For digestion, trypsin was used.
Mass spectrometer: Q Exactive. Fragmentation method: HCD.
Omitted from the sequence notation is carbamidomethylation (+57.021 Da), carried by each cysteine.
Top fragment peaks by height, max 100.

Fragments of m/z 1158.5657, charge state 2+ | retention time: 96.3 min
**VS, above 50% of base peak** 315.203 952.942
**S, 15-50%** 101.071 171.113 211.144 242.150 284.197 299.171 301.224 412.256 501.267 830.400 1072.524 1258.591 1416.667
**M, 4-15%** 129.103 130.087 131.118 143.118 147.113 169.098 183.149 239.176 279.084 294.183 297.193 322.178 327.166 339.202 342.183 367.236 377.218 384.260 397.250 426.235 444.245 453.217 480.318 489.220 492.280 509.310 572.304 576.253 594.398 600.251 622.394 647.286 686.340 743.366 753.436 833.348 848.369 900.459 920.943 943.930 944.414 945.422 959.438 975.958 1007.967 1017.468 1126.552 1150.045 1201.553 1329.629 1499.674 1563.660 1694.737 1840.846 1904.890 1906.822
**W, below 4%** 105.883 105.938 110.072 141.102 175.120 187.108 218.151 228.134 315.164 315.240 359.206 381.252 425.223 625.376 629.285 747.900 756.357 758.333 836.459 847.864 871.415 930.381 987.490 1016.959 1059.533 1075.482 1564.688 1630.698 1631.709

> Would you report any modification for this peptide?
Yes, namely oxidation on M8.

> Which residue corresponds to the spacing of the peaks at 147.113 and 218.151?
The step is 71.038; alanine (A) has residue mass 71.037 and matches it.

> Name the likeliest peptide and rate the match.
LGIQPIMM[+15.9949]SAGELESGNAGEPAK, probable, 95%

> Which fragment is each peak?
immonium Q 101.071; y1-H2O 129.103; y1-NH3 130.087; int(PA-CO) 141.102; a2 143.118; y1 147.113; int(PA) 169.098; b2 171.113; int(PI-CO) 183.149; int(PI) 211.144; y2 218.151; int(IQ) 242.150; int(MM[+15.9949]) 279.084; b3 284.197; y3-H2O 297.193; int(GIQ) 299.171; y3 315.203; int(IQP) 339.202; int(PIM) 342.183; a4 384.260; b4 412.256; y4-H2O 426.235; y4 444.245; int(PIMM[+15.9949]) 489.220; b5-NH3 492.280; y5 501.267; b5 509.310; y6 572.304; int(PIMM[+15.9949]S) 576.253; a6 594.398; b6 622.394; int(PIMM[+15.9949]SA) 647.286; y7 686.340; y8 743.366; b7 753.436; y9 830.400; y17 2+ 847.864; y17 2+ iso1 848.369; b8 900.459; y19-CH4SO 2+ 920.943; y19-H2O 2+ 943.930; y19-NH3 2+ 944.414; y19 2+ 952.942; y10 959.438; b9 987.490; y20-H2O 2+ 1007.967; y20 2+ 1016.959; y20 2+ iso1 1017.468; y11 1072.524; p-NH3 2+ 1150.045; y12 1201.553; y13 1258.591; y14 1329.629; y15 1416.667; y17 1694.737; y19 1904.890

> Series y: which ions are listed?
y1, y2, y3, y4, y5, y6, y7, y8, y9, y10, y11, y12, y13, y14, y15, y17, y19 and y20.

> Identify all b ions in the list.
b2, b3, b4, b5, b6, b7, b8 and b9.

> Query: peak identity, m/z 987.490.
The m/z 987.490 peak is b9, meaning the first 9 residues (LGIQPIMMS), charge 1+.